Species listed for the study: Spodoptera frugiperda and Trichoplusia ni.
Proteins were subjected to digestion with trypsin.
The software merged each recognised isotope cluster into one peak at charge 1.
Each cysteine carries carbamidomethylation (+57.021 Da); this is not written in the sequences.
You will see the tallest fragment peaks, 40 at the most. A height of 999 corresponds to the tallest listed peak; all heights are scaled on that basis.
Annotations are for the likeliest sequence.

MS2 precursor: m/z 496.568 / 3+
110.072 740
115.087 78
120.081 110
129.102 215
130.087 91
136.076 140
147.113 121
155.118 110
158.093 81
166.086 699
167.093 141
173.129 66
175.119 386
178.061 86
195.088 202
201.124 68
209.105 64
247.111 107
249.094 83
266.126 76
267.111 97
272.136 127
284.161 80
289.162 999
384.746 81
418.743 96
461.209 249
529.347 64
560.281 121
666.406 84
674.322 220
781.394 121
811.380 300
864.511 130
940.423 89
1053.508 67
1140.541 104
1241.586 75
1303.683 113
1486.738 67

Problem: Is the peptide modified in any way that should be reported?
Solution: Yes. Modification list: oxidation on M2 and deamidation on N11.

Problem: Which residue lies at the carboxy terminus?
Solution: That is arginine (R).

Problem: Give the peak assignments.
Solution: 175.119 y1+, 289.162 y2+, 461.209 y4+, 560.281 y5+, 674.322 y6+, 811.380 y7+, 940.423 y8+, 1053.508 y9+, 1140.541 y10+, 1241.586 y11+, 247.111 b2+, 158.093 y1-NH3+, 272.136 y2-NH3+, 284.161 b3-CH4SO+, 173.129 internal-SI-CO, 201.124 internal-SI, 267.111 internal-EH, 110.072 imm. H

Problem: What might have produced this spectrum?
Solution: VM[Oxidation]TSIEHNVGN[Deamidated]NR (prob. 0.98)

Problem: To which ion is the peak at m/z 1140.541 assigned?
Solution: m/z 1140.541 represents y10+, namely the last 10 residues (SIEHNVGNNR), charge 1+.